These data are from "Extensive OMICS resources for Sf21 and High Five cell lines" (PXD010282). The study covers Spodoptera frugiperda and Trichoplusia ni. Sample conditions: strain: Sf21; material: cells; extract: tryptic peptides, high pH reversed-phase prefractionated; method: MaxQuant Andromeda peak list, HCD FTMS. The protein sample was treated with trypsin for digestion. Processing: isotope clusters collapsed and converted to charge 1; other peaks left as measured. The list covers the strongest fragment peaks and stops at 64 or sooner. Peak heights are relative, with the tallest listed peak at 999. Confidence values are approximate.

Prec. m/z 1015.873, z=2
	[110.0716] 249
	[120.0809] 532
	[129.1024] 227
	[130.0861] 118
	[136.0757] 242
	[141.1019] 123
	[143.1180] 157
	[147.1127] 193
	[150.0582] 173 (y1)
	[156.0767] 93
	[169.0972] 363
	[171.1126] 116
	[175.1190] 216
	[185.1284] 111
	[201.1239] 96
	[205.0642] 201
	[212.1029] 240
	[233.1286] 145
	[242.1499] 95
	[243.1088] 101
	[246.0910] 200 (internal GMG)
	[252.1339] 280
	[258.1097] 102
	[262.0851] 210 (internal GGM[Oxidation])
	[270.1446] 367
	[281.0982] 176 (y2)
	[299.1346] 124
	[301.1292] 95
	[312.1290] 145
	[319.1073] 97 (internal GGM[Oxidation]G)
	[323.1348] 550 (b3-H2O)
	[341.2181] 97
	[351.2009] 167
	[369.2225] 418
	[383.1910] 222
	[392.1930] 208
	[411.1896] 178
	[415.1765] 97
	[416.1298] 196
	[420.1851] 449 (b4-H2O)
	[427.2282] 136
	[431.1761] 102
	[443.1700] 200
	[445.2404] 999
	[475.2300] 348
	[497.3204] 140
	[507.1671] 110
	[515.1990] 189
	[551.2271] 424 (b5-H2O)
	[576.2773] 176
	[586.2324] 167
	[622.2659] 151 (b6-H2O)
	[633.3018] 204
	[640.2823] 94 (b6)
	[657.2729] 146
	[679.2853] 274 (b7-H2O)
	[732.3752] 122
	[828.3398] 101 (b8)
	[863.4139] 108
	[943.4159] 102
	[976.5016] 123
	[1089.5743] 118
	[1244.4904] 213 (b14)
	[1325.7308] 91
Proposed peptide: EPNPMAGMGGGMGGMGGM[Oxidation]GGMM
Match probability: 30%
Other candidates: EPNPMAGMGGGMGGM[Oxidation]GGMGGMM [25%]
Positional isomers that this scan does not fully resolve.
Precursor neutral mass: 2029.731 Da